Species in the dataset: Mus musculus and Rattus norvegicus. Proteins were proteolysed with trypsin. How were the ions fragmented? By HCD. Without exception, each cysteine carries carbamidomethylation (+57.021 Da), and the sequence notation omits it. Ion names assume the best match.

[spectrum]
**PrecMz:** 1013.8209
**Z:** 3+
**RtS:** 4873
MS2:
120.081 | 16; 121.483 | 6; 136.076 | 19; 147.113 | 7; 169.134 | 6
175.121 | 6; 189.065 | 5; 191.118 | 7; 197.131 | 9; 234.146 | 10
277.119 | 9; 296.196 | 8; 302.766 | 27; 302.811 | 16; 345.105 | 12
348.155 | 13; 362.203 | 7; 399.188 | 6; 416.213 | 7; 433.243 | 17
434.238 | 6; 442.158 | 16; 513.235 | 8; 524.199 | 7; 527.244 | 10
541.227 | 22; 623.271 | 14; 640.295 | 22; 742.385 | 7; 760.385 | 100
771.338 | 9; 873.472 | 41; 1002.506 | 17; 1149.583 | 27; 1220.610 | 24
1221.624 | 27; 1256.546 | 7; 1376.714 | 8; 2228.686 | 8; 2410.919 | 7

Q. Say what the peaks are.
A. y1 +K (147.113); y2 +S (234.146); y3 +Q (362.203); y4 +A (433.243); y7 +PTE (760.385); y8 +L (873.472); y9 +E (1002.506); y10 +F (1149.583); y11 +A (1220.610); y13 +GV (1376.714); b3 +DDN (345.105); b4 +P (442.158); b5 +V (541.227); b6 +V (640.295); b7 +M (771.338); b11 (1256.546); y4-NH3 (416.213); y7-H2O (742.385); b5-NH3 (524.199); b6-NH3 (623.271); a5 (513.235); internal PV-CO (169.134); internal PV (197.131); internal FE (277.119); internal PVV (296.196); internal AFE (348.155); internal PTEA (399.188); internal PTEAQ (527.244); imm. F (120.081); imm. Y (136.076); y11 M+1 (1221.624)

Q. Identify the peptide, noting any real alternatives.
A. DDNPVVMLENELMYGVAFELPTEAQSK
Confidence: 0.99

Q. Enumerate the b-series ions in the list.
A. b3, b4, b5, b6, b7 and b11.

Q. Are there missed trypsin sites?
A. No missed cleavages.